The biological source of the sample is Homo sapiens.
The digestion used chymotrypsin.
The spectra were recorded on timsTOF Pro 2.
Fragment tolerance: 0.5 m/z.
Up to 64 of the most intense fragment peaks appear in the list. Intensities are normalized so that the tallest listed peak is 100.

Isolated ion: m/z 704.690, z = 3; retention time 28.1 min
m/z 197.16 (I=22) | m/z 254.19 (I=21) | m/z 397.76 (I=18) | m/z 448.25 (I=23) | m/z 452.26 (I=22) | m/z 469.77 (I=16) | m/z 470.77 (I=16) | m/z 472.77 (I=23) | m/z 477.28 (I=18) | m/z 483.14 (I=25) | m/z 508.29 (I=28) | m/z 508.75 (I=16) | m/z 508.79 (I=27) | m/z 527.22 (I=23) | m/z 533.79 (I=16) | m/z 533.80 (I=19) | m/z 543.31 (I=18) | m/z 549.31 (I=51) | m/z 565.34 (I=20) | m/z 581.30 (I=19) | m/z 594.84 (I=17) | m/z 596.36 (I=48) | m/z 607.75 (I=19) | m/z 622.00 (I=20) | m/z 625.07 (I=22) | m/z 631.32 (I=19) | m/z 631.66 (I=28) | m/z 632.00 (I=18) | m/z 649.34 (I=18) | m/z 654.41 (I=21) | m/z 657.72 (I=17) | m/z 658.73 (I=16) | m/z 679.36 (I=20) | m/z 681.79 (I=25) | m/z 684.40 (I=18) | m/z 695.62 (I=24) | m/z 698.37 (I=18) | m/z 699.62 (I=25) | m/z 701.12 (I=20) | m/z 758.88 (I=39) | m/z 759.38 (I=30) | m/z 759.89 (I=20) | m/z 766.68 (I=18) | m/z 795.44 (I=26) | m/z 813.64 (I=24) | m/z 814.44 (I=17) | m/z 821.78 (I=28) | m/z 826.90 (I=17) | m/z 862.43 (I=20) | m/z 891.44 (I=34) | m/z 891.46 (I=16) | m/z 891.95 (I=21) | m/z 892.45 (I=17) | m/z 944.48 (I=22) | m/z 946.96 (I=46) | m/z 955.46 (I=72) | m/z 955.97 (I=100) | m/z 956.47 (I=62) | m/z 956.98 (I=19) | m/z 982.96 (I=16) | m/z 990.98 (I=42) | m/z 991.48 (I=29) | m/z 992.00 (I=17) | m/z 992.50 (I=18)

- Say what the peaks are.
  472.77 b8^2; 508.29 b9^2; 549.31 y10^2; 596.36 y6; 684.40 b6; 758.88 b13^2; 795.44 b7-H2O; 813.64 b7; 891.44 b16^2; 944.48 b8; 955.97 b17^2; 990.98 b18^2

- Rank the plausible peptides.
  ELAKEIEMASEERPPAQAL
Reliability: almost certain